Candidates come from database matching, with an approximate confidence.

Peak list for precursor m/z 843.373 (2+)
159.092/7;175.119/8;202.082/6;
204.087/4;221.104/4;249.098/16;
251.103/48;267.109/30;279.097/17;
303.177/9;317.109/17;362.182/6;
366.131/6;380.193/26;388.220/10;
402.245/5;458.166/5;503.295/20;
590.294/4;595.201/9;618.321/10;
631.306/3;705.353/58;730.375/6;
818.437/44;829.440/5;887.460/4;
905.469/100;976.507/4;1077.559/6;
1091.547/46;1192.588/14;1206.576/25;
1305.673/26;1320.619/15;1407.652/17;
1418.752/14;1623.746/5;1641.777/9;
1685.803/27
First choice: DYSNDWSLSDTVQR (99%)
Elemental formula: C71H104N20O28 | Calculated monoisotopic mass: 1684.7329 Da | Explained intensity: 68% | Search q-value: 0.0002 | Species: Mus musculus | Measured neutral mass: 1684.731 Da
Peaks accounted for: 175.119 -> y1; 303.177 -> y2; 402.245 -> y3; 503.295 -> y4; 618.321 -> y5; 705.353 -> y6; 818.437 -> y7; 905.469 -> y8; 1091.547 -> y9; 1206.576 -> y10; 1320.619 -> y11; 1407.652 -> y12; 279.097 -> b2; 366.131 -> b3; 595.201 -> b5; 887.460 -> y8-H2O; 251.103 -> a2; 202.082 -> internal-SN; 317.109 -> internal-SND; 159.092 -> immonium W

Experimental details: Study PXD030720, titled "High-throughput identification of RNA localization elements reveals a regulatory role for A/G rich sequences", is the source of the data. Taxon: Mus musculus. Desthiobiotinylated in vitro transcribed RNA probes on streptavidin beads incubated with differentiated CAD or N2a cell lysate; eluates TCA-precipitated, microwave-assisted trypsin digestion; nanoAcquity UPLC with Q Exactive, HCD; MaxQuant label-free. Experimental condition: material: RNA pull-down eluate from differentiated neuronal cell lysate; extract: desthiobiotinylated RNA affinity purification. Proteins were digested with trypsin. The experiment used Q Exactive HF as its mass spectrometer. The software merged each recognised isotope cluster into one peak at charge 1.